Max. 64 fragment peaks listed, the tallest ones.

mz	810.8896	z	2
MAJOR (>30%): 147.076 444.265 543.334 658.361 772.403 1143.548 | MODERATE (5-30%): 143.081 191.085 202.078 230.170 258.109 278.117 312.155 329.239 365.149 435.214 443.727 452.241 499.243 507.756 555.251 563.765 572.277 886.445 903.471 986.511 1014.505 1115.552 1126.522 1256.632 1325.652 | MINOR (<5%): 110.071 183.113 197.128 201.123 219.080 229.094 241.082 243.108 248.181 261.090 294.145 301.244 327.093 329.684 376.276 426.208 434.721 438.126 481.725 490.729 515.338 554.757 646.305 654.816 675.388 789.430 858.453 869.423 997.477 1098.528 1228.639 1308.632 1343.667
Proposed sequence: [TMT6plex]-VDVDNNQEISMQ, probability 99%
Molecular formula: C63[13C]4H110N17[15N]O26S
Precursor mass error: -1.1 ppm
Bond coverage: 11 of 11
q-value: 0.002
Cleavage: one end was not made by the enzyme
Order taken from the database: none
Fragment matches: 147.08: y1, 183.11: IS-18 internal, 191.09: SM-28 internal, 201.12: IS internal, 219.08: SM internal, 229.09: NN internal, 230.17: cleaved tag, 243.11: NQ internal, 258.11: QE internal, 261.09: y2-17, 278.12: y2, 301.24: a1, 329.24: b1, 365.15: y3, 444.27: b2, 515.34: a3, 543.33: b3, 658.36: b4, 772.40: b5, 858.45: a6, 869.42: b6-17, 886.45: b6, 986.51: a7, 997.48: b7-17, 1014.51: b7, 1115.55: a8, 1126.52: b8-17, 1143.55: b8, 1228.64: a9, 1256.63: b9, 1325.65: b10-18, 1343.67: b10

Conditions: Source species: Chryseobacterium sp. P567. The sample: strain: WX1; material: cells; time: 24 h; medium: doxycycline degradation medium. enzyme=trypsin. Precursors were fragmented using HCD; instrument: Orbitrap Exploris 480.